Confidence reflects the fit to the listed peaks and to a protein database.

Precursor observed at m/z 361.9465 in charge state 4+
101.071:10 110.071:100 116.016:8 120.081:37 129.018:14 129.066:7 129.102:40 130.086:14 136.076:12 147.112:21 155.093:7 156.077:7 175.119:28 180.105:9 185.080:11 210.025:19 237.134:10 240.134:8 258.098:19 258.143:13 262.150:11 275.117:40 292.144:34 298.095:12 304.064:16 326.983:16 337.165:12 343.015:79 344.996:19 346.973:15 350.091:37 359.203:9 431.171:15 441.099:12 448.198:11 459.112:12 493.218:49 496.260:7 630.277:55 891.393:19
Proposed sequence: KEEVQVHVHPSR
Estimated confidence: fairly high
PTMs: none
Elemental formula: C62H101N21O19
Monoisotopic mass: 1443.7583 Da
Share of listed intensity explained: 22%
Cleavages seen: 5 of 11
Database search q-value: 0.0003
Species: Mus musculus
Neutral mass: 1443.757 Da
Marked peaks:
101.071 10 immonium Q
110.071 100 immonium H
116.016 8 none
120.081 37 none
129.018 14 none
129.066 7 none
129.102 40 none
130.086 14 none
136.076 12 none
147.112 21 none
155.093 7 none
156.077 7 none
175.119 28 y1+
180.105 9 y3++
185.080 11 none
210.025 19 none
237.134 10 none
240.134 8 b2-H2O+
258.098 19 none
258.143 13 b2+
262.150 11 y2+
275.117 40 none
292.144 34 none
298.095 12 none
304.064 16 none
326.983 16 none
337.165 12 none
343.015 79 none
344.996 19 none
346.973 15 none
350.091 37 none
359.203 9 y3+
431.171 15 none
441.099 12 none
448.198 11 none
459.112 12 none
493.218 49 none
496.260 7 y4+
630.277 55 none
891.393 19 none

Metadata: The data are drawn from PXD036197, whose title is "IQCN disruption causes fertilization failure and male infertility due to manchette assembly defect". Organism of origin: Mus musculus. Sample details: strain: C57BL/6J; material: testis; time: 8 weeks of age; extract: calmodulin immunoprecipitation eluate. Digestion of the proteins employed trypsin. The spectra were recorded on Q Exactive HF. Fragment peaks have been charge-reduced to 1+ wherever their charge could be determined.